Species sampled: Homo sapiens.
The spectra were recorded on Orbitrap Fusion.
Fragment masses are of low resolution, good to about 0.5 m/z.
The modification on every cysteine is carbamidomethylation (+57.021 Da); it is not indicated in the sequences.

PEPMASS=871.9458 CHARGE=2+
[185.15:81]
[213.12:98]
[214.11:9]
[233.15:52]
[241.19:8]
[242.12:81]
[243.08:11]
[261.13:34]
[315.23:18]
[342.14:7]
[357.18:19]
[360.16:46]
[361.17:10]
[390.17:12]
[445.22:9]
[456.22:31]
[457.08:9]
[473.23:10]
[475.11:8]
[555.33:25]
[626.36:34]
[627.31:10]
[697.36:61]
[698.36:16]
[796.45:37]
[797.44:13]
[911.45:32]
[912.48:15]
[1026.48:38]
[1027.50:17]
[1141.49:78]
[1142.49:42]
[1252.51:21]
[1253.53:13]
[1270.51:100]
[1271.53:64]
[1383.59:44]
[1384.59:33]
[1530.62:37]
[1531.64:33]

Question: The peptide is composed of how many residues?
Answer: 16 residues long.

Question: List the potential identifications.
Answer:
1. VIFLEDDDVAAVVDGR[Label:13C(6)15N(4)] [99%]

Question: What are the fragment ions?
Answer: y1 or a2 at 185.15, b2 at 213.12, y2 at 242.12, b3-H2O at 342.14, y3 at 357.18, b3 at 360.16, b3 isotope at 361.17, y8-H2O^2 or y8-NH3^2 at 390.17, a4 at 445.22, y4 at 456.22, y4 isotope at 457.08, b4 at 473.23, y5 at 555.33, y6 at 626.36, y6 isotope at 627.31, y7 at 697.36, y7 isotope at 698.36, y8 at 796.45, y8 isotope at 797.44, y9 at 911.45, y9 isotope at 912.48, y10 at 1026.48, y10 isotope at 1027.50, y11 at 1141.49, y11 isotope at 1142.49, y12-H2O at 1252.51, y12 at 1270.51, y12 isotope at 1271.53, y13 at 1383.59, y13 isotope at 1384.59, y14 at 1530.62, y14 isotope at 1531.64

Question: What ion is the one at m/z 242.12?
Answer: You are looking at y2 at m/z 242.12, which corresponds to the last 2 residues (GR), charge 1+.

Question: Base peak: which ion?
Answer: The ion at m/z 1270.51 is y12, corresponding to the last 12 residues (EDDDVAAVVDGR), charge 1+.

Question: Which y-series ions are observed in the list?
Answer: y2, y3, y4, y5, y6, y7, y8, y9, y10, y11, y12, y13 and y14.